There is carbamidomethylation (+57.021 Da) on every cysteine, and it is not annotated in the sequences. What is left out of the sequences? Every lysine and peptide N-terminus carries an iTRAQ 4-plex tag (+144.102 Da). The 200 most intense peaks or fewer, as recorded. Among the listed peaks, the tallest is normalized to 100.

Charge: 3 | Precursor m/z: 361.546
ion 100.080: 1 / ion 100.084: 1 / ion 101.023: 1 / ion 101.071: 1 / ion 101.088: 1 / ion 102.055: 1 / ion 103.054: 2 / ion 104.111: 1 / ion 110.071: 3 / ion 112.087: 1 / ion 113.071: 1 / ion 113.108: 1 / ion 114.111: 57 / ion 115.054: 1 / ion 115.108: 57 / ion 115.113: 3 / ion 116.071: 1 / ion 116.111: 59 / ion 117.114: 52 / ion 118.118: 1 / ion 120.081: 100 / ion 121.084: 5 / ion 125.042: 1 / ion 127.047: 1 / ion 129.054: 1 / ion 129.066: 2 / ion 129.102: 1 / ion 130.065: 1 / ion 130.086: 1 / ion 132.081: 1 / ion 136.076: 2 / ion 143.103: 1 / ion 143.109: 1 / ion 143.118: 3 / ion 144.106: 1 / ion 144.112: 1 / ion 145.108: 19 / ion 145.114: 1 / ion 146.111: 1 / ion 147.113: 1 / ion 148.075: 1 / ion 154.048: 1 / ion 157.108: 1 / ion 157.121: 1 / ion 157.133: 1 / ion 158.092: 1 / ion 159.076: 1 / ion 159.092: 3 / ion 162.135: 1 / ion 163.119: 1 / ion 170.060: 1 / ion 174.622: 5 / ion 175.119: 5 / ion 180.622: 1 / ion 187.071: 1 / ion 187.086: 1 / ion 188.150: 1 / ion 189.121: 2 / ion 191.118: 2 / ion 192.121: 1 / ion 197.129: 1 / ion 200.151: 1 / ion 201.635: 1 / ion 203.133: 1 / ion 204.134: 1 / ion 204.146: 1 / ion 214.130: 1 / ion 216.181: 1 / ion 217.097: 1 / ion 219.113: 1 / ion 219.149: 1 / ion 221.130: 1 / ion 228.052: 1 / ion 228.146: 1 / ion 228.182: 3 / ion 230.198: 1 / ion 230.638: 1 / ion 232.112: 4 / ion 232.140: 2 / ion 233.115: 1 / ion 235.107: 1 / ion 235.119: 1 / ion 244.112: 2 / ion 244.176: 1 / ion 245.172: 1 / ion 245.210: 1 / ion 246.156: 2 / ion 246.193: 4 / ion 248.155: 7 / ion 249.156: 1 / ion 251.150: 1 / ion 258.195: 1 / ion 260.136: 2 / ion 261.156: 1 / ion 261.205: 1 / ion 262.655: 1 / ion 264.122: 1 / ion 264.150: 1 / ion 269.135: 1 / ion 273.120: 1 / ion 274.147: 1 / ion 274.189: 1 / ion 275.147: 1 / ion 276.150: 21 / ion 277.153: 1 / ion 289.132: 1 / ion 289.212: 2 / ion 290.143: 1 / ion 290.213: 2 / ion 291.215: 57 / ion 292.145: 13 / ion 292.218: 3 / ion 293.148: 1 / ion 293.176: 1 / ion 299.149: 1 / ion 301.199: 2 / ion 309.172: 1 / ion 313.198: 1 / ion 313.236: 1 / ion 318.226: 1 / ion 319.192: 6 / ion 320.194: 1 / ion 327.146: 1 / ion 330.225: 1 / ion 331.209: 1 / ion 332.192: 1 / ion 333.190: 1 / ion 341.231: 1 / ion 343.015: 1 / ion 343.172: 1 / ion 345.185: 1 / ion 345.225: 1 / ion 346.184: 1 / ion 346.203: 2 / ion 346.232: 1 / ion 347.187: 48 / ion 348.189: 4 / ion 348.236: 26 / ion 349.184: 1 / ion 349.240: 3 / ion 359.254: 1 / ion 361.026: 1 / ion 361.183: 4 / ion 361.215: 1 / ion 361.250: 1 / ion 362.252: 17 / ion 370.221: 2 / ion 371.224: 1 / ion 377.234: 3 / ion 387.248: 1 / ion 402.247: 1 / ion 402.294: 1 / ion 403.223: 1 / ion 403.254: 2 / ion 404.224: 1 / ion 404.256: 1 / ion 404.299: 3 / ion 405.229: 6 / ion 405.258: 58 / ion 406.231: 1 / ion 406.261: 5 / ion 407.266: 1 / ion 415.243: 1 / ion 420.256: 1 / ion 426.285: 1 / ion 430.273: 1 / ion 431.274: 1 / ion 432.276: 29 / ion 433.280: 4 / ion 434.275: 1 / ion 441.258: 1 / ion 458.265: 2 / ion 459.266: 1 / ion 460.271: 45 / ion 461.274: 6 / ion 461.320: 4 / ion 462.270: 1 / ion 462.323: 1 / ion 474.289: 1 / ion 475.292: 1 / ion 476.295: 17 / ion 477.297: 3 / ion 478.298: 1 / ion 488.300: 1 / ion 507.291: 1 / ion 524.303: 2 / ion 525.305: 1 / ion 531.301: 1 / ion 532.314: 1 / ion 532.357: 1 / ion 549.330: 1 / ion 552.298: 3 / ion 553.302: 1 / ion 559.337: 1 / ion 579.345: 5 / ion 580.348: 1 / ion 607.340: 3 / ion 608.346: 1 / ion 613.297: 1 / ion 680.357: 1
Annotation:
- 101.071: int(AG-CO)
- 114.111: tag reporter
- 115.108: tag reporter
- 115.113: tag reporter
- 116.111: tag reporter
- 117.114: tag reporter
- 118.118: tag reporter+i
- 120.081: imm F
- 121.084: imm F+i
- 129.066: int(AG)
- 145.108: tag ion
- 146.111: tag ion+i
- 174.622: y2^2
- 191.118: int(FA-CO)
- 192.121: int(FA-CO)+i
- 203.133: y3^2
- 219.113: int(FA)
- 246.156: y6^3
- 248.155: a1
- 249.156: a1+i
- 274.189: y1-NH3
- 276.150: b1
- 277.153: b1+i
- 291.215: y1
- 292.218: y1+i
- 319.192: a2
- 320.194: a2+i
- 330.225: y2-H2O
- 331.209: y2-NH3
- 347.187: b2
- 348.189: b2+i
- 348.236: y2
- 349.240: y2+i
- 387.248: y3-H2O
- 405.258: y3
- 406.261: y3+i
- 407.266: y3+2i
- 432.276: a3
- 433.280: a3+i
- 460.271: b3
- 461.274: b3+i
- 476.295: y4
- 477.297: y4+i
- 478.298: y4+2i
- 579.345: a4
- 580.348: a4+i
- 607.340: b4
- 608.346: b4+i
Putative IDs:
#1 MALFAGGK (confident)
Matched intensity: 81% | Bonds covered: 7 of 7 | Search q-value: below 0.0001 | Protein: Transmembrane emp24 domain-containing protein 4 (Tmed4, Q8R1V4) | Protein positions: 121-128 | Observed mass: 1081.616 Da

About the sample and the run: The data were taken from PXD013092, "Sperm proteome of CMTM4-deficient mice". Organism(s): Mus musculus. Recorded for this sample: material: sperm; itraq mix: Cmtm4 knockout and wild type. The protease used was trypsin. These spectra were measured on Q Exactive.